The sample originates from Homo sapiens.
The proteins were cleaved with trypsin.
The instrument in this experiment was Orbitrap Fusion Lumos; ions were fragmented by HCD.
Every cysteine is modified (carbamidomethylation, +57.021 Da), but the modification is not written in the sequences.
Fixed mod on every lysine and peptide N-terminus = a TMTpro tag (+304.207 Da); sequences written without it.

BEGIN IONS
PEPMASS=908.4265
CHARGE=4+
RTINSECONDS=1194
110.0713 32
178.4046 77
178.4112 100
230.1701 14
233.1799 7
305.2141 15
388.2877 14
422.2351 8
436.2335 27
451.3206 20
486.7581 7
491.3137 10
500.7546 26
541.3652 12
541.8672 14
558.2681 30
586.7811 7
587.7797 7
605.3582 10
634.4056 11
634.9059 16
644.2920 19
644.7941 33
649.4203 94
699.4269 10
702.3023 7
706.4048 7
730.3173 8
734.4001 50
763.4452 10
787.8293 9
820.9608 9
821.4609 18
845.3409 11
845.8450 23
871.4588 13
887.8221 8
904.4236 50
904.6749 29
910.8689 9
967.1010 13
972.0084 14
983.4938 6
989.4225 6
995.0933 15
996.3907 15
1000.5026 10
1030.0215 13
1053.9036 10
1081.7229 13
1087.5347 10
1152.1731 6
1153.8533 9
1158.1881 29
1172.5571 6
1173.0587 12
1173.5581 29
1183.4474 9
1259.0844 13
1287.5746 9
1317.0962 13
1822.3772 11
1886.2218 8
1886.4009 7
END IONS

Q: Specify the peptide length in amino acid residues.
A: It contains 24 residues.

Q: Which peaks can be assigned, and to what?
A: y1 +K (451.3206) | y3 +PT (649.4203) | y4 +K (1081.7229) | y4^2 (541.3652) | y5^2 +W (634.4056) | y7^2 +EE (763.4452) | y8^2 +D (820.9608) | b2 +SV (491.3137) | b3 +N (605.3582) | b4 +E (734.4001) | b5 +H (871.4588) | b5^2 (436.2335) | b6 +E (1000.5026) | b6^2 (500.7546) | b7^2 +D (558.2681) | b8 +G (1172.5571) | b8^2 (586.7811) | b9 +D (1287.5746) | b9^2 (644.2920) | b11^2 +GD (730.3173) | b12^2 +D (787.8293) | b13^2 +D (845.3409) | a4 (706.4048) | H immonium (110.0713) | tag ion (305.2141) | y4^2 iso1 (541.8672) | y5^2 iso1 (634.9059)

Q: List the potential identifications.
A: SVNEHEDGDGDDDEGDDEEWKPTK - 99%